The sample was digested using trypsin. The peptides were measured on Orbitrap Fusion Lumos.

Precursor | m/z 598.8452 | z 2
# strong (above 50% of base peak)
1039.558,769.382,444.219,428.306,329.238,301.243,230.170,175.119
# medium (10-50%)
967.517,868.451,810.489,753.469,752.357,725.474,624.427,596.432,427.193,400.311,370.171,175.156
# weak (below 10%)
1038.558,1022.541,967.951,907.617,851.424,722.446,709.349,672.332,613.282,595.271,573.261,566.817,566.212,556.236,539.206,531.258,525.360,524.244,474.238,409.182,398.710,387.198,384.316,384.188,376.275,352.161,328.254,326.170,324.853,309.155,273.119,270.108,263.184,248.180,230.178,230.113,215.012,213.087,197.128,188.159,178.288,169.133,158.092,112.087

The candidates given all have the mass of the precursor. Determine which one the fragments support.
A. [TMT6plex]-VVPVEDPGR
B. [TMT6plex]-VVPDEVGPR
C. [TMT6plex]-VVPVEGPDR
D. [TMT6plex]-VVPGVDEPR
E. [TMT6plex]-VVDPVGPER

Result: C, [TMT6plex]-VVPVEGPDR.

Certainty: 99%
Peak assignments: {"112.087": "Imm-R-NH3", "158.092": "y1-NH3", "169.133": "int VP-CO", "175.119": "y1", "197.128": "int VP", "213.087": "int PD", "230.170": "tag ion", "270.108": "int GPD", "273.119": "y2-NH3", "301.243": "a1", "326.170": "int PVE", "329.238": "b1", "370.171": "y3-NH3", "387.198": "y3", "400.311": "a2", "427.193": "y4-NH3", "428.306": "b2", "444.219": "y4", "525.360": "b3", "556.236": "y5-NH3", "573.261": "y5", "595.271": "int PVEGPD", "596.432": "a4", "624.427": "b4", "672.332": "y6", "725.474": "a5", "752.357": "y7-NH3", "753.469": "b5", "769.382": "y7", "810.489": "b6", "851.424": "y8-NH3", "868.451": "y8"}